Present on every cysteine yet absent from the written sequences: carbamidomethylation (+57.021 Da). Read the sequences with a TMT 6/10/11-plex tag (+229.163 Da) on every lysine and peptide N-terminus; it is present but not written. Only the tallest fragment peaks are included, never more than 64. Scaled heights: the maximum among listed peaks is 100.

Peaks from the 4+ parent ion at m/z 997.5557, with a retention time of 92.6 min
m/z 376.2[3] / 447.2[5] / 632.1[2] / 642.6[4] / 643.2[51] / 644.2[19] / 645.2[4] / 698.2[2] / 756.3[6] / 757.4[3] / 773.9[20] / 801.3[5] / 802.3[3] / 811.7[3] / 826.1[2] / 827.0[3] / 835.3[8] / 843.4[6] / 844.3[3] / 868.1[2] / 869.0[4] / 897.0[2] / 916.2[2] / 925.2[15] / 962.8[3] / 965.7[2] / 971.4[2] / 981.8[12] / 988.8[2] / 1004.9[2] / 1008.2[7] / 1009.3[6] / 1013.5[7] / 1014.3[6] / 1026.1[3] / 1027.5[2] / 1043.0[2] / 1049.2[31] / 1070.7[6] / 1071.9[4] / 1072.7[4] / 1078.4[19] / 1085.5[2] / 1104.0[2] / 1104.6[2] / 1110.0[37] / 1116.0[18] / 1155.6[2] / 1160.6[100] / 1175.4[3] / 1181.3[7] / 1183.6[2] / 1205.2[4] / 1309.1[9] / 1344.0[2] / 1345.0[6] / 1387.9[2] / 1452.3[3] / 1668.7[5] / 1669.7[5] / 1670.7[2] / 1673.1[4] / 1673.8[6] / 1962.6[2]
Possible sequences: {"STNVAVDSGGFDELGGLLKPTVASQNQSLPVAK": "very high"}
PTMs: only the fixed ones | Formula: C167[13C]12H295N42[15N]3O56 | Precursor mass error: +0.1 ppm | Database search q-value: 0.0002 | Precursor neutral mass: 3986.194 Da
Assignments:
m/z 376.2[3] (y1) / 447.2[5] (y2) / 632.1[2] (?) / 642.6[4] (?) / 643.2[51] (y4) / 644.2[19] (y4 isotope) / 645.2[4] (?) / 698.2[2] (?) / 756.3[6] (y5) / 757.4[3] (y5 isotope) / 773.9[20] (?) / 801.3[5] (b6) / 802.3[3] (b6 isotope) / 811.7[3] (?) / 826.1[2] (?) / 827.0[3] (?) / 835.3[8] (?) / 843.4[6] (y6) / 844.3[3] (y6 isotope) / 868.1[2] (?) / 869.0[4] (?) / 897.0[2] (?) / 916.2[2] (?) / 925.2[15] (b17++) / 962.8[3] (?) / 965.7[2] (?) / 971.4[2] (y7) / 981.8[12] (b18++) / 988.8[2] (?) / 1004.9[2] (?) / 1008.2[7] (?) / 1009.3[6] (?) / 1013.5[7] (y15++) / 1014.3[6] (?) / 1026.1[3] (?) / 1027.5[2] (?) / 1043.0[2] (?) / 1049.2[31] (?) / 1070.7[6] (?) / 1071.9[4] (?) / 1072.7[4] (?) / 1078.4[19] (?) / 1085.5[2] (y8) / 1104.0[2] (?) / 1104.6[2] (?) / 1110.0[37] (?) / 1116.0[18] (?) / 1155.6[2] (?) / 1160.6[100] (b19++) / 1175.4[3] (?) / 1181.3[7] (?) / 1183.6[2] (y19++) / 1205.2[4] (?) / 1309.1[9] (b22++) / 1344.0[2] (?) / 1345.0[6] (?) / 1387.9[2] (b24++) / 1452.3[3] (?) / 1668.7[5] (y14) / 1669.7[5] (y14 isotope) / 1670.7[2] (?) / 1673.1[4] (?) / 1673.8[6] (?) / 1962.6[2] (?)

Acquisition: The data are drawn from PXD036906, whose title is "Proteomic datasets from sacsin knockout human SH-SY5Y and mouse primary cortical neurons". The sample derives from Mus musculus. Enzyme used for proteolysis: trypsin. For these spectra the fragmentation method was CID. Expect fragment mass errors of up to 0.5 m/z.